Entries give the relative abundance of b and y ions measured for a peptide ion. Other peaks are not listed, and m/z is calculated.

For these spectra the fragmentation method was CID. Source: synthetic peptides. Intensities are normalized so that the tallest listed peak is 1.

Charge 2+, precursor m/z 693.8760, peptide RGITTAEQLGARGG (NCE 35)
627.849	1.00 b12^2+
658.363	0.74 y7
729.389	0.66 b7
970.532	0.35 b9
857.448	0.34 b8
1230.644	0.27 y13
600.346	0.22 b6
858.443	0.22 y9
656.360	0.20 b13^2+
1098.590	0.20 b11
1027.553	0.16 b10
1060.538	0.16 y11
959.490	0.11 y10
417.220	0.09 y5
530.305	0.09 y6
529.309	0.08 b5
787.406	0.08 y8
1173.622	0.08 y12
514.280	0.07 b10^2+
428.262	0.05 b4
429.725	0.05 y9^2+
587.315	0.05 y12^2+
360.199	0.04 y4
485.769	0.04 b9^2+
289.162	0.03 y3
327.214	0.03 b3
365.198	0.03 b7^2+
549.799	0.03 b11^2+
615.826	0.03 y13^2+

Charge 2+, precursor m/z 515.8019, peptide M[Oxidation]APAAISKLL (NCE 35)
812.524	1.00 y8
450.255	0.90 b9^2+
406.766	0.63 y8^2+
460.313	0.36 y4
571.291	0.31 b6
219.080	0.27 b2
786.418	0.25 b8
458.207	0.21 b5
393.713	0.17 b8^2+
573.397	0.15 y5
644.434	0.15 y6
658.323	0.13 b7
899.502	0.13 b9
245.186	0.09 y2
387.170	0.08 b4
373.281	0.06 y3
442.284	0.06 y9^2+
715.471	0.05 y7
883.561	0.03 y9
287.202	0.02 y5^2+
316.133	0.02 b3
358.239	0.02 y7^2+

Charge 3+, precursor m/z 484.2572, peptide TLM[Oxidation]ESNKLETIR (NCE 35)
618.816	1.00 y10^2+
545.299	0.13 y9^2+
518.293	0.10 y4
215.139	0.08 b2
389.251	0.06 y3
467.239	0.03 b8^2+
631.377	0.03 y5
675.358	0.03 y11^2+
531.760	0.02 b9^2+
820.387	0.02 b7
380.240	0.01 y6^2+
437.261	0.01 y7^2+

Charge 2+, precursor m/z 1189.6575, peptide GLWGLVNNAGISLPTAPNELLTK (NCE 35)
1083.604	1.00 y10
1283.721	0.45 y12
814.467	0.24 y7
1295.711	0.18 b13
1453.826	0.18 y14
1095.595	0.09 b11
1196.688	0.08 y11
1564.848	0.08 b16
1752.949	0.08 y17
1524.863	0.07 y15
885.504	0.06 y8
1104.605	0.05 y21^2+
1396.805	0.05 y13
925.489	0.04 b9
1638.906	0.04 y16
626.366	0.03 b6
527.298	0.02 b5
926.512	0.02 y18^2+
986.552	0.02 y9
1493.811	0.02 b15
1852.017	0.02 y18
854.452	0.01 b8
982.510	0.01 b10

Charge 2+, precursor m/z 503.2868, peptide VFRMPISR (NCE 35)
603.328	1.00 y5
472.288	0.97 y4
744.423	0.62 b6
403.245	0.58 b3
831.455	0.52 b7
175.119	0.28 y1
453.753	0.24 y7^2+
534.286	0.22 b4
380.218	0.18 y6^2+
247.144	0.15 b2
375.235	0.13 y3
262.151	0.09 y2
416.231	0.06 b7^2+
316.173	0.04 b5^2+
631.338	0.04 b5
302.168	0.03 y5^2+
372.715	0.03 b6^2+
759.429	0.02 y6

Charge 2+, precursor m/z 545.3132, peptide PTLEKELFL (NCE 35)
479.766	1.00 b8^2+
891.519	0.76 y7
811.456	0.51 b7
958.524	0.34 b8
279.170	0.33 y2
441.234	0.30 b4
778.435	0.26 y6
649.392	0.20 y5
992.566	0.19 y8
199.108	0.17 b2
698.372	0.14 b6
569.329	0.10 b5
312.192	0.05 b3
392.254	0.04 y3
406.232	0.04 b7^2+
521.297	0.04 y4
496.787	0.03 y8^2+
349.690	0.02 b6^2+
446.263	0.02 y7^2+

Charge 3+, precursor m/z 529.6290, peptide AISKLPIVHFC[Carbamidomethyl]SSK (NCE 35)
701.879	1.00 y12^2+
594.316	0.29 y10^2+
383.171	0.26 y6^2+
628.276	0.17 y5
765.335	0.16 y6
480.305	0.14 b9^2+
537.774	0.13 y9^2+
513.340	0.12 b5
658.363	0.10 y11^2+
720.887	0.10 b13^2+
822.545	0.10 b8
1074.540	0.10 y9
432.705	0.08 y7^2+
481.208	0.07 y4
723.476	0.07 b7
185.128	0.06 b2
864.403	0.04 y7
272.160	0.03 b3
400.255	0.03 b4
411.776	0.03 b8^2+
489.247	0.03 y8^2+
553.840	0.03 b10^2+
610.392	0.03 b6
677.371	0.03 b12^2+
321.177	0.02 y3
633.855	0.02 b11^2+
758.421	0.02 y13^2+
234.145	0.01 y2
314.642	0.01 y5^2+

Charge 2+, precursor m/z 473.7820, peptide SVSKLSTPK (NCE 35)
380.732	1.00 y7^2+
760.456	0.98 y7
545.329	0.48 y5
244.166	0.21 y2
432.245	0.21 y4
187.108	0.20 b2
800.451	0.20 b8
216.626	0.18 y4^2+
430.266	0.18 y8^2+
673.424	0.18 y6
703.398	0.18 b7
147.113	0.16 y1
345.213	0.12 y3
402.235	0.12 b4
515.319	0.11 b5
602.351	0.09 b6
274.140	0.05 b3
337.216	0.05 y6^2+
400.729	0.05 b8^2+
352.203	0.04 b7^2+
258.163	0.02 b5^2+

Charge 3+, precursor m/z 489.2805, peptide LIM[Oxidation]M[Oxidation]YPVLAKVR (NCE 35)
620.333	1.00 y10^2+
473.319	0.13 y4
546.815	0.09 y9^2+
586.404	0.08 y5
676.875	0.08 y11^2+
227.175	0.06 b2
684.310	0.05 b5
391.766	0.04 y7^2+
646.361	0.04 b11^2+
293.705	0.03 y5^2+
374.211	0.03 b3
402.282	0.03 y3
685.472	0.03 y6
782.525	0.03 y7
175.119	0.02 y1
201.645	0.02 y3^2+
880.431	0.02 b7
274.187	0.01 y2
521.246	0.01 b4

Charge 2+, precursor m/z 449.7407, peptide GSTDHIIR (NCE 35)
377.714	1.00 y6^2+
401.287	0.55 y3
538.346	0.53 y4
269.677	0.47 y4^2+
288.203	0.43 y2
653.373	0.38 y5
327.190	0.29 y5^2+
421.230	0.29 y7^2+
175.119	0.25 y1
611.278	0.25 b6
724.362	0.25 b7
754.421	0.20 y6
498.194	0.17 b5
361.135	0.07 b4
145.061	0.05 b2
246.108	0.03 b3
362.685	0.03 b7^2+
249.601	0.01 b5^2+

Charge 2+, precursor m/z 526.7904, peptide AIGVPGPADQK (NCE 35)
712.362	1.00 y7
341.218	0.34 b4
242.150	0.09 b3
868.452	0.07 y9
185.128	0.04 b2
356.685	0.04 y7^2+
778.409	0.03 b9
434.730	0.02 y9^2+

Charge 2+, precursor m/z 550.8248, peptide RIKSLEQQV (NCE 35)
492.285	1.00 b8^2+
855.505	0.60 b7
727.446	0.42 b6
398.287	0.19 b3
598.404	0.17 b5
428.256	0.15 b7^2+
270.192	0.13 b2
374.203	0.13 y3
364.227	0.09 b6^2+
416.232	0.09 y7^2+
485.319	0.09 b4
703.362	0.09 y6
246.145	0.08 y2
472.774	0.08 y8^2+
503.246	0.08 y4
831.457	0.04 y7
243.163	0.03 b4^2+
616.330	0.03 y5
983.563	0.03 b8
299.705	0.01 b5^2+
944.541	0.01 y8

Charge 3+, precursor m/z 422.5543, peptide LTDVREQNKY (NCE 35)
526.262	1.00 y8^2+
576.786	0.33 y9^2+
468.749	0.20 y7^2+
215.139	0.09 b2
330.166	0.02 b3
182.081	0.01 y1
542.791	0.01 b9^2+

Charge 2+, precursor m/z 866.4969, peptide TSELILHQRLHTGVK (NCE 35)
793.444	1.00 b14^2+
1075.612	0.39 y9
1188.696	0.28 y10
794.441	0.24 b7
810.494	0.24 y7
1328.743	0.24 b11
743.910	0.22 b13^2+
404.250	0.20 y4
707.936	0.20 y12^2+
938.553	0.20 y8
1191.684	0.18 b10
594.852	0.15 y10^2+
541.309	0.14 y5
651.394	0.14 y11^2+
664.875	0.13 b11^2+
922.499	0.13 b8
431.214	0.11 b4
772.457	0.11 y13^2+
1078.600	0.11 b9
544.298	0.09 b5
654.393	0.09 y6
1301.780	0.09 y11
657.382	0.08 b6
303.203	0.06 y3
538.310	0.06 y9^2+
715.399	0.06 b12^2+
1429.791	0.05 b12
596.346	0.04 b10^2+
815.973	0.04 y14^2+
318.130	0.03 b3
397.724	0.03 b7^2+
1585.881	0.03 b14